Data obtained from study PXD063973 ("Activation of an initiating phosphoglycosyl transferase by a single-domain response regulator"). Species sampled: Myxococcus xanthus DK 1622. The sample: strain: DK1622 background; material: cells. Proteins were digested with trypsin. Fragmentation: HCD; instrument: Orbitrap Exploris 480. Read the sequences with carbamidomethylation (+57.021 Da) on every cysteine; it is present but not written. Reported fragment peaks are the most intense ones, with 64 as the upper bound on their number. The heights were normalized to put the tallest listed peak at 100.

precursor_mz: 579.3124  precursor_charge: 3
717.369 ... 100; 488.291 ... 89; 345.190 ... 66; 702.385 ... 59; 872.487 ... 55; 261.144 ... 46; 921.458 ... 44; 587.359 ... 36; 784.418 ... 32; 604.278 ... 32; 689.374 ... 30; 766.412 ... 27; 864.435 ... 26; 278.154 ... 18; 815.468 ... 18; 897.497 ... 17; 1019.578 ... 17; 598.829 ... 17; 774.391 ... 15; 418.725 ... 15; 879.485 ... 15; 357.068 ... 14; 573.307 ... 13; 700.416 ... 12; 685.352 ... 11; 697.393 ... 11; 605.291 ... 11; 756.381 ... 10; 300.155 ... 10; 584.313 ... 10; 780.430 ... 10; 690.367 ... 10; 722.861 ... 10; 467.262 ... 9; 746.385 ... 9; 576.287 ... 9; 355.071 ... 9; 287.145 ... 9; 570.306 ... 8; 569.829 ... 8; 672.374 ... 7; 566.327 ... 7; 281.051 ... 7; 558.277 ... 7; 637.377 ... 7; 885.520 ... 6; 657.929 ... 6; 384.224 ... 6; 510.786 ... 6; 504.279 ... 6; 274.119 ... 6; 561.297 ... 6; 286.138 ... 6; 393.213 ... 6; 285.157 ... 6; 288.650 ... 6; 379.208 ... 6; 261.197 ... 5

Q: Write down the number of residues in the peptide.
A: Peptide length = 16 residues.

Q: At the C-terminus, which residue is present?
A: Lysine (K).

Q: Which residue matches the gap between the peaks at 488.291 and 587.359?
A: The spacing of 99.068 matches valine (V), whose residue mass is 99.068.

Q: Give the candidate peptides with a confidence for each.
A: FGGRDAIFGLDVPLMK
Chance of being right: 99%
Alternative assignments: nothing close

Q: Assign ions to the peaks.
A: b7 717.369, y4 488.291, y6 702.385, y8 872.487, b9 921.458, y5 587.359, b6 604.278, a7 689.374, y14 2+ 766.412, b8 864.435, y2 278.154, y7 815.468, precursor-H2O 3+ 573.307, y6-NH3 685.352, int(DAI) 300.155, a6 576.287, int(GLD) 286.138

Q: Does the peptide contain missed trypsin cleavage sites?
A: The missed-cleavage count is 1, with no cut after R4.